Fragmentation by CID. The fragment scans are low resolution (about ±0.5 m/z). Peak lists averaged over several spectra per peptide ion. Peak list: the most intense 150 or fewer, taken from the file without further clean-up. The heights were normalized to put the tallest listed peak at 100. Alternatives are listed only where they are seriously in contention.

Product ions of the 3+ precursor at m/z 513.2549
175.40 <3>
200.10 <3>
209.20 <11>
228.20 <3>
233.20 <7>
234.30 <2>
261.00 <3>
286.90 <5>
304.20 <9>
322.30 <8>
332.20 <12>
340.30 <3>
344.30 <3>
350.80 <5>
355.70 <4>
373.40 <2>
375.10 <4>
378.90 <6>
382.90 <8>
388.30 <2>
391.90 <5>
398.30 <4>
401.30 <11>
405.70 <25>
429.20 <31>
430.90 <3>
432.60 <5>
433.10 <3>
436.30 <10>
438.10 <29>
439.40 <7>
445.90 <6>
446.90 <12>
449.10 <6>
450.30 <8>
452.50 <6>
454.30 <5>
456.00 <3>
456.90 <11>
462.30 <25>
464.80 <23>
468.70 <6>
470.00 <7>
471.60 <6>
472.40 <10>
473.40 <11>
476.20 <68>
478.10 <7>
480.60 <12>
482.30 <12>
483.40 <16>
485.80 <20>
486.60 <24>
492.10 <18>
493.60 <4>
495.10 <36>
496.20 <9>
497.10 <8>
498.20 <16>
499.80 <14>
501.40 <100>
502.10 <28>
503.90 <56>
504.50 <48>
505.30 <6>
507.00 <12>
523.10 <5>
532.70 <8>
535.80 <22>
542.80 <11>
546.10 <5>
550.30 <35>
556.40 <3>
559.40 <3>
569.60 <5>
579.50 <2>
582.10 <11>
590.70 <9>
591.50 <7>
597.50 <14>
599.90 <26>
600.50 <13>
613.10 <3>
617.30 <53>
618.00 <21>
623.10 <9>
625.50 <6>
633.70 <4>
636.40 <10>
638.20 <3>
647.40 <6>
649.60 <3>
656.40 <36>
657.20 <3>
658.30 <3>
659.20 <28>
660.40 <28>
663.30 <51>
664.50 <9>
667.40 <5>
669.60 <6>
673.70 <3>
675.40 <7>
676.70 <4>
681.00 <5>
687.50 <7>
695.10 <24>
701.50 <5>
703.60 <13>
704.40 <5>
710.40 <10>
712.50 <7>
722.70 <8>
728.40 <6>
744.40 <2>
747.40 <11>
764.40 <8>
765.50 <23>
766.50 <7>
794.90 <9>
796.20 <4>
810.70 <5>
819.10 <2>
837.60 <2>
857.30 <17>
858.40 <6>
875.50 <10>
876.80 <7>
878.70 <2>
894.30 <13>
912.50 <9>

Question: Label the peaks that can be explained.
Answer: 436.30 = y3, 550.30 = y4, 663.30 = y5, 405.70 = y6++, 462.30 = y7++, 535.80 = y8++, 656.40 = y10++, 340.30 = b3, 728.40 = b6, 875.50 = b7, 495.10 = b8++, 304.20 = y2-H2O, 450.30 = b4-H2O, 429.20 = b7-H2O++, 599.90 = y9++ or b10-H2O++

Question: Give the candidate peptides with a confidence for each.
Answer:
1) EPLQM[+15.9949]LM[+15.9949]INNFR (confidence 99%)

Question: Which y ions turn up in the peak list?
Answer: y3, y4, y5, y6, y7, y8 and y10.

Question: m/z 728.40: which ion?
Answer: The identity of the m/z 728.40 peak is b6: the first 6 residues (EPLQML), charge 1+.

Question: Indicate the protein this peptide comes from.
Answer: General negative regulator of transcription subunit 1 (not1, P87112), residues 1201 to 1212.

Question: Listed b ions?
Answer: b3, b6, b7 and b8.